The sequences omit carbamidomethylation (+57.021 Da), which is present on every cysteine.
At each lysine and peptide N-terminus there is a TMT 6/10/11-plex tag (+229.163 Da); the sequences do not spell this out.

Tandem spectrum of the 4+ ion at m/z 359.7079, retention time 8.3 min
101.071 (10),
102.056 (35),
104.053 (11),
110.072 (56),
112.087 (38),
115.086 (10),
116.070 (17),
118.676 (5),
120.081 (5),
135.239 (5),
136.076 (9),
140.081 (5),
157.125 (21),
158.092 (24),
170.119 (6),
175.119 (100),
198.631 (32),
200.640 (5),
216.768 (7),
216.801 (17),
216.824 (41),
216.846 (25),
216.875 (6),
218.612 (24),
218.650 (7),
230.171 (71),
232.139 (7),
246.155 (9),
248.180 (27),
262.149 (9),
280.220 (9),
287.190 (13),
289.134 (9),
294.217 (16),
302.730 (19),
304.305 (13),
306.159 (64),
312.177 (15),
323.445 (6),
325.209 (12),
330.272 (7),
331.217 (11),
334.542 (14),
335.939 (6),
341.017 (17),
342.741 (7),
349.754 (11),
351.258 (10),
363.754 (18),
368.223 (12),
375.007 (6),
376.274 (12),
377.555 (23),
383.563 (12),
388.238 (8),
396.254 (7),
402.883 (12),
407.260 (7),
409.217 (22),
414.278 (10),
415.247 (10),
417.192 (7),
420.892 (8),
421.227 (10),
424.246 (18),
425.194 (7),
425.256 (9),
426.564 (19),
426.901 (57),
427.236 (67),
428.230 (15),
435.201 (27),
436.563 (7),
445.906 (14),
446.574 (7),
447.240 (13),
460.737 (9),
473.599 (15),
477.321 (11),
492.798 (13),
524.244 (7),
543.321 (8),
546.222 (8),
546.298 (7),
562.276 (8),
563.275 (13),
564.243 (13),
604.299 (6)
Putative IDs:
1. KREEEMR 0.95
Monoisotopic mass: 1434.8019 Da
Intensity explained: 33%
Bonds covered: 5 of 6
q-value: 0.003
Protein: Transmembrane emp24 domain-containing protein 10 (Tmed10, Q63584)
Position in protein: 170-176
Organism: Rattus norvegicus
Neutral mass: 1434.802 Da
Order not fixed by the main ion series: R2-E3
Identified fragments:
175.119  y1+
306.159  y2+
435.201  y3+
564.243  y4+
425.194  y6++
294.217  b1++
334.542  b4+++
377.555  b5+++
158.092  y1-NH3+
289.134  y2-NH3+
417.192  y3-H2O+
363.754  b2-NH3++
492.798  b4-NH3++
102.056  E immonium
104.053  M immonium
112.087  R-NH3 immonium
230.171  intact tag

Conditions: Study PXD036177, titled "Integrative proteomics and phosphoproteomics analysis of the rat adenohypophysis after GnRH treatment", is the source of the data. Taxonomy: Rattus norvegicus. Peptides were generated by digestion with trypsin. Fragment spectra were generated by HCD and measured on Q Exactive HF.